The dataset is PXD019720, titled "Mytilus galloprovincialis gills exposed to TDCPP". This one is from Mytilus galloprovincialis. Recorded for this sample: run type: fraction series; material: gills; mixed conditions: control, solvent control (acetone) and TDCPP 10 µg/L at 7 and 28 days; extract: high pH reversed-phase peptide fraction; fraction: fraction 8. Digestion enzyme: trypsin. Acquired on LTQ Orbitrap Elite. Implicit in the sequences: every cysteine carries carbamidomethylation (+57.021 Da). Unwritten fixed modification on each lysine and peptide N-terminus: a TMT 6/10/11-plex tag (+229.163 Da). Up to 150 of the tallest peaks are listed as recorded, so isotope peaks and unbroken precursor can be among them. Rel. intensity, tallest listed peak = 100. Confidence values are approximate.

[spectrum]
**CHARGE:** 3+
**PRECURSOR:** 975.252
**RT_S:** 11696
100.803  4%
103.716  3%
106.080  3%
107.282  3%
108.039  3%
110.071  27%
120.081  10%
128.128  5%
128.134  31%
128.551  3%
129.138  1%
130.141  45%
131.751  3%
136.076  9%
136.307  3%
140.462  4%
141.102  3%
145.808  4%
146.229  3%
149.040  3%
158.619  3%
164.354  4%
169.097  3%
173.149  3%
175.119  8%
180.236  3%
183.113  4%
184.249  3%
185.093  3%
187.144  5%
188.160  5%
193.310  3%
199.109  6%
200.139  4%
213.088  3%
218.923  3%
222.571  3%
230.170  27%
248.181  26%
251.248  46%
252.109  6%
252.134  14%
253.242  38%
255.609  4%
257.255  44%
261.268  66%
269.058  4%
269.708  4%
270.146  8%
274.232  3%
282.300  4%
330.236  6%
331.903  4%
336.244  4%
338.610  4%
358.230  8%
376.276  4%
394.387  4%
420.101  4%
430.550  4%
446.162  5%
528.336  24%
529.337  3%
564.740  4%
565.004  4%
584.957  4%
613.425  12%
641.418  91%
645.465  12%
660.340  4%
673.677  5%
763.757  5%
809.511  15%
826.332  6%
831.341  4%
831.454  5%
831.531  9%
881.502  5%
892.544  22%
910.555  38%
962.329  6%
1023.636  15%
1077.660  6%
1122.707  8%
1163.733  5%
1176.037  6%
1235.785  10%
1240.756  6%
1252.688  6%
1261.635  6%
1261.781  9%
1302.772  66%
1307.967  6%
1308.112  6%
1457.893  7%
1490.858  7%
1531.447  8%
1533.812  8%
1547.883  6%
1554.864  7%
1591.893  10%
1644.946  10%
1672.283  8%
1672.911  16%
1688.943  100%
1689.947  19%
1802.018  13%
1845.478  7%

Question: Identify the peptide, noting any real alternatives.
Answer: QLGLPATIVLPTSTPQFVADKLR (99%)

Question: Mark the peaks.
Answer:
* 120.081 = imm. F
* 128.128 = reporter
* 128.134 = reporter
* 129.138 = reporter
* 130.141 = reporter
* 141.102 = internal-PA-CO
* 169.097 = internal-PA
* 175.119 = y1+
* 199.109 = internal-PT
* 230.170 = whole tag
* 252.134 = internal-PAT-H2O
* 270.146 = internal-PAT
* 330.236 = a1+
* 358.230 = b1+
* 528.336 = b3+
* 529.337 = b3+ isotope
* 613.425 = a4+
* 641.418 = b4+
* 645.465 = y3+
* 809.511 = b6+
* 831.531 = y5+
* 892.544 = b7-H2O+
* 910.555 = b7+
* 1023.636 = b8+
* 1077.660 = y7+
* 1122.707 = b9+
* 1235.785 = b10+
* 1302.772 = y9+
* 1490.858 = y11+
* 1591.893 = y12+
* 1688.943 = y13+
* 1689.947 = y13+ isotope
* 1802.018 = y14+